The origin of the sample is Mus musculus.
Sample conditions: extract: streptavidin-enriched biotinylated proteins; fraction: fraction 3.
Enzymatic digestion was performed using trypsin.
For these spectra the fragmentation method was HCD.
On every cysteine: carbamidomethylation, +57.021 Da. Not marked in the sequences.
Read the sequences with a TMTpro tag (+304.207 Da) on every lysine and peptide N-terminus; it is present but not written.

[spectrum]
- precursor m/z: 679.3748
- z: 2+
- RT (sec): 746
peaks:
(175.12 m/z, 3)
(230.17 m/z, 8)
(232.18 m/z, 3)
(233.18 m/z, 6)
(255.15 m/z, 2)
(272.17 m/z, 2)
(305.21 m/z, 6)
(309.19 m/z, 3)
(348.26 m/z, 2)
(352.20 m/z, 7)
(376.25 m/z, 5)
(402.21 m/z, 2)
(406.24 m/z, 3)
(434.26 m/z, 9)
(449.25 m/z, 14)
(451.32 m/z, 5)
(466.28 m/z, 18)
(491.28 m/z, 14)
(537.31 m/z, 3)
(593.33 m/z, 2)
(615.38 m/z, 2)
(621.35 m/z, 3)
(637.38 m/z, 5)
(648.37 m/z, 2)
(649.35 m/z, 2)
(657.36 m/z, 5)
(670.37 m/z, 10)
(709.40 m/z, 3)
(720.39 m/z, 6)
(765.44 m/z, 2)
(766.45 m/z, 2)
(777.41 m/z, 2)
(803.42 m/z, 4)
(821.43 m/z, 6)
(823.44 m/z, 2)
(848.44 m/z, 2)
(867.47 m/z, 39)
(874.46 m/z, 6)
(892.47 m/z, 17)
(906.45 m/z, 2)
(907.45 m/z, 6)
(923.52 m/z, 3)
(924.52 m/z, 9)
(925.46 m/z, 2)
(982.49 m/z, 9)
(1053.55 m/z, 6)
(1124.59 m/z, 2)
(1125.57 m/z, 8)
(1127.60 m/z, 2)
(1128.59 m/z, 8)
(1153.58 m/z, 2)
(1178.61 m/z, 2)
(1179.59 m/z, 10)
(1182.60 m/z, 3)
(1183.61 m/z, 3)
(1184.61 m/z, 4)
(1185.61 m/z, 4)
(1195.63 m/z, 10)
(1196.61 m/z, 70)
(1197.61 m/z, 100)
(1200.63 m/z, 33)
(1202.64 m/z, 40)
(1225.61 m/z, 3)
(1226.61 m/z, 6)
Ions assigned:
| m/z | ion |
|---|---|
| 175.12 | y1 |
| 255.15 | y2-NH3 |
| 272.17 | y2 |
| 305.21 | intact tag |
| 348.26 | a1 |
| 352.20 | y3-NH3 |
| 376.25 | b1 |
| 449.25 | y4-NH3 |
| 466.28 | y4 |
| 491.28 | b2 |
| 537.31 | y5 |
| 621.35 | a4 |
| 649.35 | b4 |
| 670.37 | p-H2O++ |
| 709.40 | y7 |
| 720.39 | b5 |
| 803.42 | b6-H2O |
| 821.43 | b6 |
| 867.47 | y9 |
| 874.46 | b7-H2O |
| 892.47 | b7 |
| 982.49 | y10 |
Sequences that fit:
- ADGTATAPPPR - very high
Modifications: only the fixed ones | Explained intensity: 31% | Bonds covered: 8 of 10 | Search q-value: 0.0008 | Protein match: E3 ubiquitin-protein ligase HUWE1 (Huwe1, Q7TMY8) | Protein positions: 707-717 | Taxon: Mus musculus | Residues whose order the peaks leave open: G3-T4